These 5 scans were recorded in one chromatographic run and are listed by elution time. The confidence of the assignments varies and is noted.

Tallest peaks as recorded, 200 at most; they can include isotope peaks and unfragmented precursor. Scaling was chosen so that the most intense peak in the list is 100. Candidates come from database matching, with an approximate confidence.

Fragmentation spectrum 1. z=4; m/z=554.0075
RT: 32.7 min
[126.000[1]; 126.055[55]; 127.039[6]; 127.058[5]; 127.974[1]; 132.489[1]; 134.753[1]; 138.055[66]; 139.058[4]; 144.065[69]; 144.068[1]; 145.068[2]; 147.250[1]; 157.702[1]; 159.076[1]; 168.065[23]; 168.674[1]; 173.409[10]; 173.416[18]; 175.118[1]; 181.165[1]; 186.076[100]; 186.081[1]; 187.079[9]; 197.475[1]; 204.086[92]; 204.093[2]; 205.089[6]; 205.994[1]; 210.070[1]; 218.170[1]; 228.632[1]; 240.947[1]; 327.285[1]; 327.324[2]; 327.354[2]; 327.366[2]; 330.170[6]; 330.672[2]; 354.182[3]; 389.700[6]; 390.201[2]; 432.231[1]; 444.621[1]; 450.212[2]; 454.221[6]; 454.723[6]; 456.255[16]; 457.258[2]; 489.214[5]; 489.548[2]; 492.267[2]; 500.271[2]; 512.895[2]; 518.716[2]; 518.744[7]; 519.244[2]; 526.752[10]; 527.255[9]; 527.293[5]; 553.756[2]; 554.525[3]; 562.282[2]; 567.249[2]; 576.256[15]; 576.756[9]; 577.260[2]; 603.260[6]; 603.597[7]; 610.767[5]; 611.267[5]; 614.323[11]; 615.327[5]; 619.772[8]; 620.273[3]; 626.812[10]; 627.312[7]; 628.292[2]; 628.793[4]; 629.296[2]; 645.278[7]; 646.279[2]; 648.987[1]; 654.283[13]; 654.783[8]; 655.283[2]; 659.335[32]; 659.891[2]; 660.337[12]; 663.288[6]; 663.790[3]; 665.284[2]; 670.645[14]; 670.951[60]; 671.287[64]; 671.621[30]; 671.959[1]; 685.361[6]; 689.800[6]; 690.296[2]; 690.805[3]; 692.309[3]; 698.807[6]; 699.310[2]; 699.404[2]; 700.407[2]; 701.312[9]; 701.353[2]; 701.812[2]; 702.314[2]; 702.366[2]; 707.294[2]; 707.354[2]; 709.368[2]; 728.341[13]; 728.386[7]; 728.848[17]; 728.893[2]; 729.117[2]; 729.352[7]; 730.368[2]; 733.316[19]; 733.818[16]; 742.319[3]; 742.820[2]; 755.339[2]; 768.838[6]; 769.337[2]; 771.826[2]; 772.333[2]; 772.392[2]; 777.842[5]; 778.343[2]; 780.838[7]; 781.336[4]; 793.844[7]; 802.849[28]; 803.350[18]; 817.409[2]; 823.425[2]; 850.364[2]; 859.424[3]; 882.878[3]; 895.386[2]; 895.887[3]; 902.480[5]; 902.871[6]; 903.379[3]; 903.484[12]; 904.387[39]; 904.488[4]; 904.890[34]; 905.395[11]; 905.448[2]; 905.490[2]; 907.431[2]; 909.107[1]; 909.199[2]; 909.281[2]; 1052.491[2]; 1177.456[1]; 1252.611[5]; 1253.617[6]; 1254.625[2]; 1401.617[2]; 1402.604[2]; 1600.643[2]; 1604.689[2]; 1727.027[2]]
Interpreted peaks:
ion	m/z
y4	456.255
y5	527.293
y6	614.323
y7	685.361
y8	772.392
y9	859.424
b4	492.267
b7	707.354
b7++	354.182
b8++	389.700
b9	907.431
b9++	454.221
b10++	518.744
b11++	576.256
b12++	619.772
b13++	663.288
b14++	698.807
b15++	742.319
b16++	777.842
b11-H2O++	567.249
b12-H2O++	610.767
b13-H2O++	654.283
b14-H2O++	689.800
b15-H2O++	733.316
b16-H2O++	768.838
oxonium HexNAc fragment	138.055
oxonium HexNAc fragment	144.065
oxonium HexNAc-2H2O	168.065
oxonium HexNAc-H2O	186.076
oxonium HexNAc	204.086
Y0+++	670.645
int. SA	159.076
int. PHSGA	450.212
oxonium HexNAc fragment 13C	139.058
oxonium HexNAc fragment 13C	145.068
oxonium HexNAc-H2O 13C	187.079
oxonium HexNAc 13C	205.089
b8++ 13C	390.201
b9++ 13C	454.723
y4 13C	457.258
b10++ 13C	519.244
b11++ 13C	576.756
b11++ 13C2	577.260
b12-H2O++ 13C	611.267
y6 13C	615.327
b12++ 13C	620.273
b13-H2O++ 13C	654.783
b13-H2O++ 13C2	655.283
b13++ 13C	663.790
b14-H2O++ 13C	690.296
b14++ 13C	699.310
b15-H2O++ 13C	733.818
b15++ 13C	742.820
b16-H2O++ 13C	769.337
b16++ 13C	778.343
Call: RTPHSGAAEEDSSASAPPSR plus O-linked sugar of composition HexNAc1 (+203.079 Da), site not determined, probability 90%
Measured neutral mass: 2212.001 Da

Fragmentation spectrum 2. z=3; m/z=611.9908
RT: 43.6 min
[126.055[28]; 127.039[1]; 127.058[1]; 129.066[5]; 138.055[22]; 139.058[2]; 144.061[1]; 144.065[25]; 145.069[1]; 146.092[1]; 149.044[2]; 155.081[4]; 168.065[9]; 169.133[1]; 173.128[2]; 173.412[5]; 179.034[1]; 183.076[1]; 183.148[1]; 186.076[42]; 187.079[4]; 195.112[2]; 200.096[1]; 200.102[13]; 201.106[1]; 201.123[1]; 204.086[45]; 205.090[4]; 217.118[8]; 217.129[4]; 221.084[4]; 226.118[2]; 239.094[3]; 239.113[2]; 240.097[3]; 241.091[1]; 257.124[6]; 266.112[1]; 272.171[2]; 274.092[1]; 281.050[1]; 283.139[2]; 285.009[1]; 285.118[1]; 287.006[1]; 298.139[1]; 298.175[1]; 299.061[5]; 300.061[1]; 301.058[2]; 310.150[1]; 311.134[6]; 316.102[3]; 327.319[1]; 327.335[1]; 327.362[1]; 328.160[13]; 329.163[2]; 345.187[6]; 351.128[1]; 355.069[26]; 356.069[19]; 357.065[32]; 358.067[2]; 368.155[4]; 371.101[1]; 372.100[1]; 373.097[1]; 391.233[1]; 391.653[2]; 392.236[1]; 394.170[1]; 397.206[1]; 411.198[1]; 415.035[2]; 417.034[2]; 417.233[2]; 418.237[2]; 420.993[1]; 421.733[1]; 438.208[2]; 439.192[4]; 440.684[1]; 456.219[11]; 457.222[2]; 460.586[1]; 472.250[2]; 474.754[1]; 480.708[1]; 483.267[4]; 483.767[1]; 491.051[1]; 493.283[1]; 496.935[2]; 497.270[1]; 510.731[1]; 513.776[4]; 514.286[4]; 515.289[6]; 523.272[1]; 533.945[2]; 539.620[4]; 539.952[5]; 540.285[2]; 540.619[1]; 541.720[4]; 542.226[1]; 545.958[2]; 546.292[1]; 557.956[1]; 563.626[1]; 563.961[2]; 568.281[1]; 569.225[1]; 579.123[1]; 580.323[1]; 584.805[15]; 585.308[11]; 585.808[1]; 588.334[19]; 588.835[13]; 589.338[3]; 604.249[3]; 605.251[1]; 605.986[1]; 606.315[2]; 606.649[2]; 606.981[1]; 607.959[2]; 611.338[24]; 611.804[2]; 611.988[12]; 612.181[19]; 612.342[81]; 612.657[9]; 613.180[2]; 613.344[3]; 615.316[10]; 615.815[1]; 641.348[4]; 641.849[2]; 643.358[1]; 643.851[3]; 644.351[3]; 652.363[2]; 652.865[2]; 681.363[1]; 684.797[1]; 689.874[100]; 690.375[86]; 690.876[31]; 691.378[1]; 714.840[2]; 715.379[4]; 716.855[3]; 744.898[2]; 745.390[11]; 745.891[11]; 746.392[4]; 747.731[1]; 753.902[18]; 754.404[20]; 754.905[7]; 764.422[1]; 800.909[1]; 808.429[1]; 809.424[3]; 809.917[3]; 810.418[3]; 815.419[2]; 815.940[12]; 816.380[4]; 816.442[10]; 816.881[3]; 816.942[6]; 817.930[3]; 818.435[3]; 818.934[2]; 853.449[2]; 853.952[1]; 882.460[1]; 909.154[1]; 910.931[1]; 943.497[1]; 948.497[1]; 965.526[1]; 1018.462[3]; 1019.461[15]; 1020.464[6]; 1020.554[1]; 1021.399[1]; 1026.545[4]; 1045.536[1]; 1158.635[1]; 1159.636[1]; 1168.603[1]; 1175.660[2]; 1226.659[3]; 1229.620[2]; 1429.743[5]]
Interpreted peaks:
ion	m/z
y2	272.171
y8++	483.267
y10	1175.660
y10++	588.334
y11++	652.363
b2	129.066
b3	200.102
b4	328.160
b5	456.219
y11-NH3++	643.851
b4-NH3	311.134
b5-H2O	438.208
b5-NH3	439.192
b8-H2O	745.390
oxonium HexNAc fragment	138.055
oxonium HexNAc fragment	144.065
oxonium HexNAc-2H2O	168.065
oxonium HexNAc-H2O	186.076
oxonium HexNAc	204.086
Y0++	815.940
prec+++	611.988
int. GAQ	257.124
oxonium HexNAc fragment 13C	139.058
oxonium HexNAc fragment 13C	145.069
oxonium HexNAc-H2O 13C	187.079
b3 13C	201.106
oxonium HexNAc 13C	205.090
b4 13C	329.163
b5 13C	457.222
y8++ 13C	483.767
y10++ 13C	588.835
y10++ 13C2	589.338
y11-NH3++ 13C	644.351
y11++ 13C	652.865
b8-H2O 13C	746.392
Y0++ 13C	816.442
Y0++ 13C2	816.942
Call: AGAQQPLPQPQS(O-HexNAc1)RPR, probability 90%
Modifications: O-linked sugar of composition HexNAc1 on S12 | Measured neutral mass: 1832.951 Da | Stretches of unproven order: A1-G2, P6-L7, P8-R13, P14-R15

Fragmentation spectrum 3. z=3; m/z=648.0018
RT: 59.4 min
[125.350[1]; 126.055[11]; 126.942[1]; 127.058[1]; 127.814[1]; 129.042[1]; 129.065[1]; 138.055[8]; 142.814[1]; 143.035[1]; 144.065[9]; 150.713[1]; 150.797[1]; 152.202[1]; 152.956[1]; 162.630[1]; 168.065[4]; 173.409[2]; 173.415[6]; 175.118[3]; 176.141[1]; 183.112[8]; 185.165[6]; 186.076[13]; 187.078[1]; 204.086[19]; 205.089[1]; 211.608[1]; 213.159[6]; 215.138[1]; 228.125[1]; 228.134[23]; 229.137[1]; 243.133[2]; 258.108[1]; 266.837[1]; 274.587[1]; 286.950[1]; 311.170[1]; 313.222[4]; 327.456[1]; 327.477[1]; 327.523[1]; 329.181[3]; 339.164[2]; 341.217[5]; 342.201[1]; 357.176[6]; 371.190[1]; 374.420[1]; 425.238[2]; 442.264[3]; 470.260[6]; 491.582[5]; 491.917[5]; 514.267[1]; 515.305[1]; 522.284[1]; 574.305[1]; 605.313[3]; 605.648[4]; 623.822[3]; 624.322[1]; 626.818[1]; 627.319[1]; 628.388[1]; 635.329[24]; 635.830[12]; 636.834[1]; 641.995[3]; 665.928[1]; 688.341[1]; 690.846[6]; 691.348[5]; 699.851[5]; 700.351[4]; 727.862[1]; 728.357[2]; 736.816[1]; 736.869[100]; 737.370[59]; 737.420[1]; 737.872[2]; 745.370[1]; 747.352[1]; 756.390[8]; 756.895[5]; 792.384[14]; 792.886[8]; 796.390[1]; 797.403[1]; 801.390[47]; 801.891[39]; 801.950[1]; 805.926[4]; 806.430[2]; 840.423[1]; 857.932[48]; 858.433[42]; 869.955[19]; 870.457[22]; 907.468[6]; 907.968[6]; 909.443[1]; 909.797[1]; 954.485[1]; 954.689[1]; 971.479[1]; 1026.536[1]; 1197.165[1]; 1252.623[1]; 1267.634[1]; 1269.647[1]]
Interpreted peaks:
ion	m/z
y1	175.118
y9++	522.284
y11++	635.329
y12++	699.851
y13++	756.390
y14++	805.926
b2	129.065
b3	228.134
b4	341.217
b5	470.260
y11-NH3++	626.818
y12-H2O++	690.846
a4	313.222
a5	442.264
oxonium HexNAc fragment	138.055
oxonium HexNAc fragment	144.065
oxonium HexNAc-2H2O	168.065
oxonium HexNAc-H2O	186.076
oxonium HexNAc	204.086
Y0++	869.955
int. VIE	342.201
oxonium HexNAc-H2O 13C	187.078
oxonium HexNAc 13C	205.089
b3 13C	229.137
y11-NH3++ 13C	627.319
y11++ 13C	635.830
y12-H2O++ 13C	691.348
y12++ 13C	700.351
y13++ 13C	756.895
y14++ 13C	806.430
Y0++ 13C	870.457
Call: GAVIEPEQGTELPSRR plus O-linked sugar of composition HexNAc1 (+203.079 Da), site not determined, probability 90%
Measured neutral mass: 1940.984 Da

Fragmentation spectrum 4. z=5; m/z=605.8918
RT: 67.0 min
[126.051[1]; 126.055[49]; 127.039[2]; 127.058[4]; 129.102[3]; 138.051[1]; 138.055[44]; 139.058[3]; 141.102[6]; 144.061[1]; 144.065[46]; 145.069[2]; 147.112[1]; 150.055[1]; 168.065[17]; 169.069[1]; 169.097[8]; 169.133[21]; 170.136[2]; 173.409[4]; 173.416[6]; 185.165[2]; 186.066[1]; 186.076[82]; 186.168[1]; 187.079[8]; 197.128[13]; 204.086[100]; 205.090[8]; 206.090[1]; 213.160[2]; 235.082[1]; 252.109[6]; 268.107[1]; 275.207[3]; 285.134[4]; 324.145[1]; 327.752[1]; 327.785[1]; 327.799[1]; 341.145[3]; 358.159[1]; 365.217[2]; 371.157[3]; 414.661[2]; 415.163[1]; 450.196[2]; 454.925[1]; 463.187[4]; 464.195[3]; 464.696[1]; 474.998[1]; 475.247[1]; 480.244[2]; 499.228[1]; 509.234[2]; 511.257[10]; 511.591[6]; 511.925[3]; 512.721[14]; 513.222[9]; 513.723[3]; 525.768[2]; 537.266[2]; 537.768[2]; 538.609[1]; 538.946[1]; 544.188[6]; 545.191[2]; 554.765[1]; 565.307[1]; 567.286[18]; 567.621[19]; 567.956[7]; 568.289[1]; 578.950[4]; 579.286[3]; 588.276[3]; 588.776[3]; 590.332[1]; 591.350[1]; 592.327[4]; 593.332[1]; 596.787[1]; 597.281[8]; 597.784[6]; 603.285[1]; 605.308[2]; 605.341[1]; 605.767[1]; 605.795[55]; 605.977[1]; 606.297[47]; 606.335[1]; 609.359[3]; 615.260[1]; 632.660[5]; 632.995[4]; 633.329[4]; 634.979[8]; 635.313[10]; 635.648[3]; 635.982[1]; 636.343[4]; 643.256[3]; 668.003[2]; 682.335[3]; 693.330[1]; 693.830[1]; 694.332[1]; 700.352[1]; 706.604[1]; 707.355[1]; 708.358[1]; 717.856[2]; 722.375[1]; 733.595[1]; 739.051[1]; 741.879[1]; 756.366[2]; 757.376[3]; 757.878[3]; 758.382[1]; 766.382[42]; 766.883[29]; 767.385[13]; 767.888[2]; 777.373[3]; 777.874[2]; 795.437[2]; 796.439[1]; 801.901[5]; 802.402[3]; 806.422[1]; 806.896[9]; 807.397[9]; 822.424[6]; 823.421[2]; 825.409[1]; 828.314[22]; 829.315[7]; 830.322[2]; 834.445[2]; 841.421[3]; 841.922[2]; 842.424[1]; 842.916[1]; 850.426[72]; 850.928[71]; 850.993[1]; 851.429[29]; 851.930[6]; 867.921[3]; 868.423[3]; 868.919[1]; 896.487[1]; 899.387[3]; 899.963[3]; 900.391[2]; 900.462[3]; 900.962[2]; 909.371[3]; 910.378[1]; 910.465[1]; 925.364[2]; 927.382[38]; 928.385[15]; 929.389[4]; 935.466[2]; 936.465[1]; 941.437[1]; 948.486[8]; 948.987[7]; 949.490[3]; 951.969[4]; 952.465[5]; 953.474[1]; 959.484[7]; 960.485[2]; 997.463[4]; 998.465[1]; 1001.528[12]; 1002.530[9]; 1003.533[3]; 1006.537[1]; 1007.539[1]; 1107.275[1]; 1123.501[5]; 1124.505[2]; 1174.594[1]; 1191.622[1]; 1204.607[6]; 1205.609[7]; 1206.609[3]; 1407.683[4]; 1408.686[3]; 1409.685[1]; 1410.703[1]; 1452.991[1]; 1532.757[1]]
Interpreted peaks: none
Call: unassigned
Measured neutral mass: 3024.423 Da

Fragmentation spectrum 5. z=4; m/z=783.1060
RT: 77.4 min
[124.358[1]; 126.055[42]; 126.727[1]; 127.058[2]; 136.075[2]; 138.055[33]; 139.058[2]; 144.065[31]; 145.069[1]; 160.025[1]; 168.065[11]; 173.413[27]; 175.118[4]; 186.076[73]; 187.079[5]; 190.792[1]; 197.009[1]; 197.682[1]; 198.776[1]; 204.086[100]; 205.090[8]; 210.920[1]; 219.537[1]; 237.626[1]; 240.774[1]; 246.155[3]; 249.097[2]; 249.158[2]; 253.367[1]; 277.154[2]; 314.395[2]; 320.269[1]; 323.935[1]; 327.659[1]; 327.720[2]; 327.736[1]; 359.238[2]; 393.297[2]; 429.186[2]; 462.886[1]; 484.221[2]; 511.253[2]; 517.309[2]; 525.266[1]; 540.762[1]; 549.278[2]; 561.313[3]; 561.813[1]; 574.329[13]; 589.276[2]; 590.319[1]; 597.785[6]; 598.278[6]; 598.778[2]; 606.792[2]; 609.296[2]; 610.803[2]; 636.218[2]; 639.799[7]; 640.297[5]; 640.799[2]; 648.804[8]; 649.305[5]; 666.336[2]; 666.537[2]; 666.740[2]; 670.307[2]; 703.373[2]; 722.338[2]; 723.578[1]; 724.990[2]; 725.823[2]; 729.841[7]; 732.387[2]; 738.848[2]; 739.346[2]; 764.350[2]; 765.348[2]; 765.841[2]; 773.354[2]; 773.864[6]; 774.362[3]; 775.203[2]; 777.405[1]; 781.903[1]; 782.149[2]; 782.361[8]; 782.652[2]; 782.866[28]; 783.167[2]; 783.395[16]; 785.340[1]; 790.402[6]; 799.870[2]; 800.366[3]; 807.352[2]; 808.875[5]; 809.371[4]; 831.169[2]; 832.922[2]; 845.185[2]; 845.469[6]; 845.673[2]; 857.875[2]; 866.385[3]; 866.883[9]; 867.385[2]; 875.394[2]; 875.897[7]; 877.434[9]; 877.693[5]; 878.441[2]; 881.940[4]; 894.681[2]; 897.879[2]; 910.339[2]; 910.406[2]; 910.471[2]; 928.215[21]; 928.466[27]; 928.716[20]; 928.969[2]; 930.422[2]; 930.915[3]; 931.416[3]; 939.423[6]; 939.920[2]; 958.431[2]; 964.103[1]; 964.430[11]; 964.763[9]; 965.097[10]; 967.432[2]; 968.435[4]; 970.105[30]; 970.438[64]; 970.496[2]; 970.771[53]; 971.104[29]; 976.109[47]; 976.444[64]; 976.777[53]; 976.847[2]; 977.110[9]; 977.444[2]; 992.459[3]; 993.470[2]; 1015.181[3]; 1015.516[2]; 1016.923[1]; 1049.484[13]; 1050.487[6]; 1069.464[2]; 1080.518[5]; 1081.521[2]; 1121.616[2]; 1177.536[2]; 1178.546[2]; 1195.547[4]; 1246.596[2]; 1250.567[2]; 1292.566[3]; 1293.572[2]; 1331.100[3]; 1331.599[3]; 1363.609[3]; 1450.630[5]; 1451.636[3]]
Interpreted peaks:
ion	m/z
y1	175.118
y2	246.155
y3	359.238
y5	517.309
y6	574.329
y7	703.373
y8	790.402
y9	877.434
y10	992.459
y11	1049.484
y12	1177.536
y12++	589.276
y13	1292.566
y14	1363.609
y15	1450.630
y15++	725.823
y16++	807.352
y17++	857.875
y25++	1331.100
b3	429.186
b9++	549.278
b10++	606.792
b12++	738.848
b15++	875.394
b16++	939.423
b2-NH3	249.097
b8-NH3	967.432
b8-NH3++	484.221
b9-NH3	1080.518
b10-NH3	1195.547
b10-H2O++	597.785
b10-NH3++	598.278
b11-NH3++	648.804
b12-H2O++	729.841
b13-H2O++	773.354
b14-H2O++	808.875
b15-H2O++	866.385
b15-NH3++	866.883
b16-H2O++	930.422
b16-NH3++	930.915
oxonium HexNAc fragment	138.055
oxonium HexNAc fragment	144.065
oxonium HexNAc-2H2O	168.065
oxonium HexNAc-H2O	186.076
oxonium HexNAc	204.086
Y0+++	976.109
immonium Y	136.075
oxonium HexNAc fragment 13C	139.058
oxonium HexNAc fragment 13C	145.069
oxonium HexNAc-H2O 13C	187.079
oxonium HexNAc 13C	205.090
b10-NH3++ 13C	598.778
b11-NH3++ 13C	649.305
b12++ 13C	739.346
b14-H2O++ 13C	809.371
b15-NH3++ 13C	867.385
y9 13C	878.441
b16-NH3++ 13C	931.416
b16++ 13C	939.920
Y0+++ 13C	976.444
Y0+++ 13C2	976.777
Y0+++ 13C3	977.110
y10 13C	993.470
y11 13C	1050.487
b9-NH3 13C	1081.521
y12 13C	1178.546
y13 13C	1293.572
y25++ 13C	1331.599
y15 13C	1451.636
Call: QHYGRDNLLDTYSADQGDSSEGGTLAR, carrying O-linked sugar of composition HexNAc1 (+203.079 Da) at an undetermined site, probability 90%
Measured neutral mass: 3128.395 Da

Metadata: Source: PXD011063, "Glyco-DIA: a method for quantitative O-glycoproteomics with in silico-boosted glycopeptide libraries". Species of origin: Homo sapiens. The sample: material: cells; extract: tryptic digest, VVA lectin enrichment (Tn glycopeptides). The protease used was trypsin. Instrument: Orbitrap Fusion; fragmentation: HCD.